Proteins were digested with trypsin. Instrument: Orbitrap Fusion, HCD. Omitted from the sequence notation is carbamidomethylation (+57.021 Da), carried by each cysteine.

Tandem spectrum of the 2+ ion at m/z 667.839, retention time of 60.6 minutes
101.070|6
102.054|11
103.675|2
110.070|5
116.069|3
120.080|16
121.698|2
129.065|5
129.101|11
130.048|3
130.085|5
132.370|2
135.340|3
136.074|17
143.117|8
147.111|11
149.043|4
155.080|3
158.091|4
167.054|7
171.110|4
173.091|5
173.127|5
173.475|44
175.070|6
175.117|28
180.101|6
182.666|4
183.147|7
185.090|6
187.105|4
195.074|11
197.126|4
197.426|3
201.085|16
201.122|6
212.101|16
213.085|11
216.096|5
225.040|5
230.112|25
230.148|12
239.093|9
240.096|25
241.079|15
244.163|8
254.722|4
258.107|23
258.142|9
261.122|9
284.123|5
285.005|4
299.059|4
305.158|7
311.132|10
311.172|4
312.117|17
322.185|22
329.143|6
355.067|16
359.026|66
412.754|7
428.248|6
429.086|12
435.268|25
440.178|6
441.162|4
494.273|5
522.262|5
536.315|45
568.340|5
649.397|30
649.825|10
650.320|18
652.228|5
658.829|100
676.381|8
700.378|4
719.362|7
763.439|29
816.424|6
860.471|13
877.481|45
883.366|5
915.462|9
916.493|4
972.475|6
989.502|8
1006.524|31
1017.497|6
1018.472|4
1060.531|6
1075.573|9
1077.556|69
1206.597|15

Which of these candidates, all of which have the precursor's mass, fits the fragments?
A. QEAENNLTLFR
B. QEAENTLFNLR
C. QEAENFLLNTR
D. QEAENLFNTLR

It's A: QEAENNLTLFR. Number of matched b and y ions: 12 for A, 8 for B, 8 for C and 8 for D.

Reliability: 99%
What each peak is: {"101.070": "a1", "102.054": "Imm-E", "120.080": "Imm-F", "158.091": "y1-17", "173.091": "internal-EA-28", "175.117": "y1", "201.085": "internal-EA", "230.112": "a2", "240.096": "b2-18", "241.079": "b2-17", "258.107": "b2", "305.158": "y2-17", "311.132": "b3-18", "312.117": "b3-17", "322.185": "y2", "329.143": "b3", "435.268": "y3", "440.178": "b4-18", "441.162": "b4-17", "536.315": "y4", "649.397": "y5", "658.829": "parent-18^2", "763.439": "y6", "877.481": "y7", "883.366": "b8-17", "989.502": "y8-17", "1006.524": "y8", "1060.531": "y9-17", "1077.556": "y9", "1206.597": "y10"}